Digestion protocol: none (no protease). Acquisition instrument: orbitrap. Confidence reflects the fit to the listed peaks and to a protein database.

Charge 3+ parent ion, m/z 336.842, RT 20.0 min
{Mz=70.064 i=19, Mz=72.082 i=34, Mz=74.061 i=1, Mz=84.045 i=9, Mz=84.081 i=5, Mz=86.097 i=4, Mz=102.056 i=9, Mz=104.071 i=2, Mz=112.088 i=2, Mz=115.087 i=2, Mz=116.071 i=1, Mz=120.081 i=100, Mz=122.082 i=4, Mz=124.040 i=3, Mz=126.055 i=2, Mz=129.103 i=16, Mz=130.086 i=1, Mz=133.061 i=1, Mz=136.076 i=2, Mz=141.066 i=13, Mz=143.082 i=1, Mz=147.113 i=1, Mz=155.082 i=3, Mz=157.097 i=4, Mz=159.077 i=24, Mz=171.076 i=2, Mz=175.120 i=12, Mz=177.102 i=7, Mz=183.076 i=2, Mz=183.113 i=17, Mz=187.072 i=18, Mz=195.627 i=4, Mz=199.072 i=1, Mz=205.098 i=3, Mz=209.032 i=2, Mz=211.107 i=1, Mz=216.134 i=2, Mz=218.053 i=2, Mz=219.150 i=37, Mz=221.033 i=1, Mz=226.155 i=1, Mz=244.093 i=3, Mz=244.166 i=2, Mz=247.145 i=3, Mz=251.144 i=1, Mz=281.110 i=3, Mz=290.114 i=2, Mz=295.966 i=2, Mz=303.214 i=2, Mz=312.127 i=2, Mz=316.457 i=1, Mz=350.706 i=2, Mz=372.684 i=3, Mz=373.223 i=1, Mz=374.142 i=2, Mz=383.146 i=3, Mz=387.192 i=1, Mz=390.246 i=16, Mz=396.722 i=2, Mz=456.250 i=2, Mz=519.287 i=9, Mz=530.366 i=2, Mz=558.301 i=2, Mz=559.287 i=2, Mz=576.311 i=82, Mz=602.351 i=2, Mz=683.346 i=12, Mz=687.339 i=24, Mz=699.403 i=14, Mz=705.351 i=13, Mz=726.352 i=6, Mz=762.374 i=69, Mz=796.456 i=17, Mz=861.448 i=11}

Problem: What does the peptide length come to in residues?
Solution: It contains 9 residues.

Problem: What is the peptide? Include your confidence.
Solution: FVGEGESKR
Posterior probability: 0.99
Close rivals: nothing close

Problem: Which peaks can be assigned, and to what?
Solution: 72.082 (immonium V), 84.045 (immonium E-H2O), 84.081 (immonium K-NH3), 102.056 (immonium E), 112.088 (immonium R-NH3), 120.081 (immonium F), 129.103 (internal VG-CO), 157.097 (internal VG), 159.077 (internal GE-CO), 175.120 (y1), 187.072 (internal GE), 195.627 (y3++), 216.134 (internal SK), 219.150 (a2), 244.093 (internal GEG), 247.145 (b2), 251.144 (y4-H2O++), 303.214 (y2), 372.684 (y7-H2O++), 373.223 (y3-NH3), 390.246 (y3), 519.287 (y4), 558.301 (y5-H2O), 559.287 (y5-NH3), 576.311 (y5), 687.339 (y6-H2O), 705.351 (y6), 762.374 (y7), 861.448 (y8)